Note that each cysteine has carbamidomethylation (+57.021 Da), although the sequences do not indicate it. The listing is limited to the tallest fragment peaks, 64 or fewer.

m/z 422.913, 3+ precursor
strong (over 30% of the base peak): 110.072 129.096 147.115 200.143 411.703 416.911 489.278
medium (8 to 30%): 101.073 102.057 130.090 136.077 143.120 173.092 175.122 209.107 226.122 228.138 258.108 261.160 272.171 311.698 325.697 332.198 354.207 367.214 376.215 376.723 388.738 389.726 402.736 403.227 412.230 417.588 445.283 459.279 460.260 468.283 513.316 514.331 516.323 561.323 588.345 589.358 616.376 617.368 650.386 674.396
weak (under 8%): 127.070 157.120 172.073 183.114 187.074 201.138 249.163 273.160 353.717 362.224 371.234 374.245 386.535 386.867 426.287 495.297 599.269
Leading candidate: RLGVSHTAIANK
Certainty: 99%
Mods: none | Monoisotopic mass: 1265.7204 Da | Bond coverage: 8 of 11 | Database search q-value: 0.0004 | Protein match: HTH-type transcriptional regulatory protein TyrR (tyrR, P07604) | Residues whose order the peaks leave open: R1-V4
Interpreted peaks: 147.12 (y1), 261.16 (y2), 332.20 (y3), 445.28 (y4), 516.32 (y5), 617.37 (y6), 426.29 (b4), 513.32 (b5), 650.39 (b6), 325.70 (b6^2+), 376.22 (b7^2+), 468.28 (b9^2+), 130.09 (y1-NH3), 412.23 (y8-H2O^2+), 367.21 (b7-H2O^2+), 402.74 (b8-H2O^2+), 403.23 (b8-NH3^2+), 459.28 (b9-H2O^2+), 495.30 (b10-NH3^2+), 416.91 (p-H2O^3+), 110.07 (imm H)

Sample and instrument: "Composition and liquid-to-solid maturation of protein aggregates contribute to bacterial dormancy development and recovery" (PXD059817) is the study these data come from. The sample analysed here came from Escherichia coli. The sample: material: cells; extract: insoluble protein aggregates (detergent-washed pellet). For digestion, trypsin was used. The instrument in this experiment was Q Exactive HF.